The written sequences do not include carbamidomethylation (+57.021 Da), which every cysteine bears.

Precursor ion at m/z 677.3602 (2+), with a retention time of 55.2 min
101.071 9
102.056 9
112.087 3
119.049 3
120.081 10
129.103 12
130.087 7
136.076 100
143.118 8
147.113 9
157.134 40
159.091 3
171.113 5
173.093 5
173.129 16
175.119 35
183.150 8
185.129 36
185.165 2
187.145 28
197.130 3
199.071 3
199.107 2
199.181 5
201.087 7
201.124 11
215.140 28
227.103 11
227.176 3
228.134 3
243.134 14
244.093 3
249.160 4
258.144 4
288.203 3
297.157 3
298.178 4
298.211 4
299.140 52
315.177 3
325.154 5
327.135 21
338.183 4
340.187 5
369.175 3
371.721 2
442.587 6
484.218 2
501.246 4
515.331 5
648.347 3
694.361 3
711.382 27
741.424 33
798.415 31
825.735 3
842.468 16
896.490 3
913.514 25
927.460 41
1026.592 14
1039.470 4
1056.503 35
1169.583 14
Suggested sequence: ALLEESPLYYR
Certainty: near certain, 99%
PTMs: none; Theoretical neutral mass: 1352.6976 Da; Mass error: +6.1 ppm; Explained intensity: 63%; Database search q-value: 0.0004; Precursor neutral mass: 1352.706 Da
Annotation:
ion	m/z
E immonium	102.06
R-NH3 immonium	112.09
Y immonium	136.08
a2	157.13
y1	175.12
b2	185.13
int(LL-CO)	199.18
int(LE-CO)	215.14
int(LL)	227.18
int(LE)	243.13
int(SPL)	298.18
b3	298.21
int(YY-CO)	299.14
int(YY)	327.14
y2	338.18
y3-NH3	484.22
y3	501.25
y5-NH3	694.36
y5	711.38
y6	798.42
y7	927.46
y8-NH3	1039.47
y8	1056.50
y9	1169.58

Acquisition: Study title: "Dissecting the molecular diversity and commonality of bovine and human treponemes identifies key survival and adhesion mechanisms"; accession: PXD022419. Conditions of this sample: organism: Treponema sp. T19; material: cell pellet. Proteins were digested with trypsin. MS used: Q Exactive.